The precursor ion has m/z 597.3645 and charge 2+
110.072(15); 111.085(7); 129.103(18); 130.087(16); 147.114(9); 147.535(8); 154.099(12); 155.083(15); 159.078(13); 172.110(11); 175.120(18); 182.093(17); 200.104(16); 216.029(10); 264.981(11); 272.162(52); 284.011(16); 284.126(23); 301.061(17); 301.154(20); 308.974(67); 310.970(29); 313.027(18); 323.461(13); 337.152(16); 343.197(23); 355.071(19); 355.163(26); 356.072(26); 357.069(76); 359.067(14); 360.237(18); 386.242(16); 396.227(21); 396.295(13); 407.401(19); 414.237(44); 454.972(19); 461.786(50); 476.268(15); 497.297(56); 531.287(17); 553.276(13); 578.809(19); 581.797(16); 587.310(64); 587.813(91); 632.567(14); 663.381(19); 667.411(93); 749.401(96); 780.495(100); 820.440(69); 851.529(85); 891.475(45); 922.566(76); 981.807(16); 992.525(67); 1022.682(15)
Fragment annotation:
ion	m/z
y1	147.114
y3	360.237
y4	497.297
y7	780.495
y8	851.529
y9	922.566
y9(2+)	461.786
b2	159.078
b3	272.162
b4	343.197
b5	414.237
y1-H2O	129.103
y1-NH3	130.087
b5-H2O	396.227
a5	386.242
imm. H	110.072
Assignment: TGIAAIAVHGRK (99%)
PTMs: none; Bond coverage: 7 of 11; Protein: tRNA-dihydrouridine(20) synthase [NAD(P)+]-like (DUS2, Q9NX74); Residues: 175-186; Species: Homo sapiens; Precursor neutral mass: 1192.714 Da
Likely also present: QATAASSVMVAR, charge 2, m/z 596.32; its peaks: y1 175.120, b2 200.104, b3 301.154, y4 476.268, y7 749.401, y8 820.440, y9 891.475, y10 992.525

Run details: Organism: Homo sapiens. For digestion, trypsin was used. Fragment ions were generated by HCD.